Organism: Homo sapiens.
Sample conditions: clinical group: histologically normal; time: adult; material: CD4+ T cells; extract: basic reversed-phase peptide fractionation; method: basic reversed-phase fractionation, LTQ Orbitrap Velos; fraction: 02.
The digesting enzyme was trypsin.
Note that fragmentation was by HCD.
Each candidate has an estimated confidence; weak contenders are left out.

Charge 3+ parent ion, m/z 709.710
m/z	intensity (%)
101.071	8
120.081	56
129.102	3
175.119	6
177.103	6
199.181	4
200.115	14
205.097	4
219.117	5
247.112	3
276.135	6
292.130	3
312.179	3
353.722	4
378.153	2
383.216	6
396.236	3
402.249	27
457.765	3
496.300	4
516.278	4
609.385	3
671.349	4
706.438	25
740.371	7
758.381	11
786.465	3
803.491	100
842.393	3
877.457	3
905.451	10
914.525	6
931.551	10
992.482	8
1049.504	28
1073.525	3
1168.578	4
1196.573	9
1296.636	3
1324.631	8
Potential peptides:
#1 [+43.0058]-RPVTSSSFSGFQPPLLAHR [0.99]
Mods: carbamylation on the N-terminus
Formula: C95H147N29O27
Bond coverage: 15 of 18
From protein: Differentially expressed in FDCP 6 homolog (DEF6, Q9H4E7)
Location: 560-578
Assigned peaks: 175.119 [y1], 312.179 [y2], 383.216 [y3], 496.300 [y4], 609.385 [y5], 706.438 [y6], 353.722 [y6^2], 803.491 [y7], 402.249 [y7^2], 931.551 [y8], 200.115 [b1], 396.236 [b3], 671.349 [b6], 758.381 [b7], 905.451 [b8], 992.482 [b9], 1049.504 [b10], 1196.573 [b11], 1324.631 [b12], 786.465 [y7-NH3], 914.525 [y8-NH3], 457.765 [y8-NH3^2], 740.371 [b7-H2O], 877.457 [a8], 1168.578 [a11], 1296.636 [a12], 177.103 [int GF-CO], 205.097 [int GF], 276.135 [int FQ], 292.130 [int FSG], 101.071 [Q immonium], 120.081 [F immonium]